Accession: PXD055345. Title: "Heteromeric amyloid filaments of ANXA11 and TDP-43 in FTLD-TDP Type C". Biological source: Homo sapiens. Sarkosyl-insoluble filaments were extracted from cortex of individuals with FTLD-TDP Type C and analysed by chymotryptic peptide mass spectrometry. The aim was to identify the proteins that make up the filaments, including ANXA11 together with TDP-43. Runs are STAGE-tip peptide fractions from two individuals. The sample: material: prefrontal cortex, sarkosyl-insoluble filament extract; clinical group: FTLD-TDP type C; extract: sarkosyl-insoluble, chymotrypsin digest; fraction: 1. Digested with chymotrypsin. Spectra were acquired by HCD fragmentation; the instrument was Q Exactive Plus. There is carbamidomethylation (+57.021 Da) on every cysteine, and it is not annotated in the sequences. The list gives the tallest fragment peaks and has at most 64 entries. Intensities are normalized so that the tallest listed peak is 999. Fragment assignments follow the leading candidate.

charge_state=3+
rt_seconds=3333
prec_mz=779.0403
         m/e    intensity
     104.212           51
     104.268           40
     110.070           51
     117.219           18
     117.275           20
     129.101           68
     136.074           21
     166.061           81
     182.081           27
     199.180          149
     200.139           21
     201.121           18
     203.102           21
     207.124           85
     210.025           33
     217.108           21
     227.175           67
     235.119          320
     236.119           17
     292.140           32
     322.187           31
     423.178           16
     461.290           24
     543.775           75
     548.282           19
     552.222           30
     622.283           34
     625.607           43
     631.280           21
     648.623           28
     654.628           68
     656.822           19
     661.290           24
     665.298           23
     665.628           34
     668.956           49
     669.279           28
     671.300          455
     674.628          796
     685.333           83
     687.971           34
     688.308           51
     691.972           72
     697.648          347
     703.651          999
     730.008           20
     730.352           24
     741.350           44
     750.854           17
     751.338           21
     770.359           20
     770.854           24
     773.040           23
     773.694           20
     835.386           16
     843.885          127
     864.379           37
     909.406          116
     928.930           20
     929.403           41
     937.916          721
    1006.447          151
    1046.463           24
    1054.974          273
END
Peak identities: {"322.187": "y2", "548.282": "y4", "543.775": "y9(2+)", "656.822": "y11(2+)", "685.333": "y12(2+)", "750.854": "y13(2+)", "843.885": "y15(2+)", "909.406": "y16(2+)", "937.916": "y17(2+)", "1006.447": "y18(2+)", "671.300": "y18(3+)", "1054.974": "y19(2+)", "703.651": "y19(3+)", "741.350": "y20(3+)", "227.175": "b2", "461.290": "b4", "770.359": "y14-18(2+)", "770.854": "y14-17(2+)", "929.403": "y17-17(2+)", "1046.463": "y19-17(2+)", "199.180": "a2", "773.040": "precursor-18(3+)", "292.140": "internal PHG", "423.178": "internal PHGM", "552.222": "internal PHGME", "110.070": "immonium H"}
Possible identities:
  LLPHGMEGMGPEHSSARPERF [99%]
Mods: none
Share of listed intensity explained: 58%
Observed mass: 2334.099 Da